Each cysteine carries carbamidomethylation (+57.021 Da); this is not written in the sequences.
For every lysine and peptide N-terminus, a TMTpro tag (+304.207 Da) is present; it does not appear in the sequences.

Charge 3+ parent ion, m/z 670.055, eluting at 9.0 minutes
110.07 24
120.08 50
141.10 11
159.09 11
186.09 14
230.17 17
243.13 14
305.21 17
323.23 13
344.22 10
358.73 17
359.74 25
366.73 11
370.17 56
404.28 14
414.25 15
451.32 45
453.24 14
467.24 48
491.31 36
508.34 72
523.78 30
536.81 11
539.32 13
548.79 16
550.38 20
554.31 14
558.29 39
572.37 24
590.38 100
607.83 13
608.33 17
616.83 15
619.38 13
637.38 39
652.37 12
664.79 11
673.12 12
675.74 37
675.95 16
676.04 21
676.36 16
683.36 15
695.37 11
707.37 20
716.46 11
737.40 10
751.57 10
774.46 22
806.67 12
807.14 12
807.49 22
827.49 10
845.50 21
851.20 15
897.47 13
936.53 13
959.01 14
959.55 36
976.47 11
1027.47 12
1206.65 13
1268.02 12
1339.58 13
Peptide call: VSVPSANIEGLEGK
P(correct): 0.99
Mods: only the fixed ones; Monoisotopic mass: 2007.1498 Da; Bond coverage: 11 of 13; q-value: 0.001; From protein: Neuroblast differentiation-associated protein AHNAK (AHNAK, Q09666); Neutral mass: 2007.143 Da; Cleavage: one end was not made by the enzyme; Residues the ladder does not order: P4-S5, G10-L11
Peak identities: tag ion = 305.21, y(4)-H2O(2+) = 366.73, int PSAN = 370.17, b(1) = 404.28, y(1) = 451.32, b(2) = 491.31, y(2) = 508.34, b(3)-H2O = 572.37, b(3) = 590.38, y(3)-H2O = 619.38, y(3) = 637.38, b(5) = 774.46, y(5) = 807.49, b(6)-H2O = 827.49, b(6) = 845.50, y(6) = 936.53, b(7) = 959.55

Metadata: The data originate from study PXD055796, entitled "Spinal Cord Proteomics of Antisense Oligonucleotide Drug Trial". The sample derives from Homo sapiens. Recorded for this sample: run type: fraction series; material: spinal cord tissue; extract: high-pH reversed-phase peptide fraction; fraction: 86. Digest: trypsin. The peptide ions were fragmented by HCD; the mass spectrometer was Orbitrap Astral.